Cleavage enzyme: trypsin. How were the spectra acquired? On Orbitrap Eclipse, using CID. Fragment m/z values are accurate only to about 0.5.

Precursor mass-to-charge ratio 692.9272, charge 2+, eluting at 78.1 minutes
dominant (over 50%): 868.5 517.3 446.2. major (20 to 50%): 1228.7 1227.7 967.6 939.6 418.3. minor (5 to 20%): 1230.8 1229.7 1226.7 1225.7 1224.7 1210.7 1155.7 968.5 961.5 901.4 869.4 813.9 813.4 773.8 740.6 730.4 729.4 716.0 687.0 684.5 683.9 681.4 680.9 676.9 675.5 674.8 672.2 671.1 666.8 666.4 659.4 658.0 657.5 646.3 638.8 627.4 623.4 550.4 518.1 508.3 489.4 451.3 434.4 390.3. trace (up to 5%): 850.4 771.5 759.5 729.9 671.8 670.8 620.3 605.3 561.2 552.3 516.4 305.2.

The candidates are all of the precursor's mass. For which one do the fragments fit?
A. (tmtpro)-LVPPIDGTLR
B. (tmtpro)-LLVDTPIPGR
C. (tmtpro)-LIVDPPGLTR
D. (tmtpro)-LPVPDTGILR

A, that is, (tmtpro)-LVPPIDGTLR. Count the b and y ions that match: 11 for A, 3 for B, 5 for C and 5 for D.

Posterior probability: 0.99
Annotated peaks: a1 390.3 | b1 418.3 | y4 446.2 | a2 489.4 | b2 517.3 | y5 561.2 | p-H2O(2+) 683.9 | y7 771.5 | y8-H2O 850.4 | y8 868.5 | y8 isotope 869.4 | b6 939.6 | y9 967.6 | y9 isotope 968.5 | b9 1210.7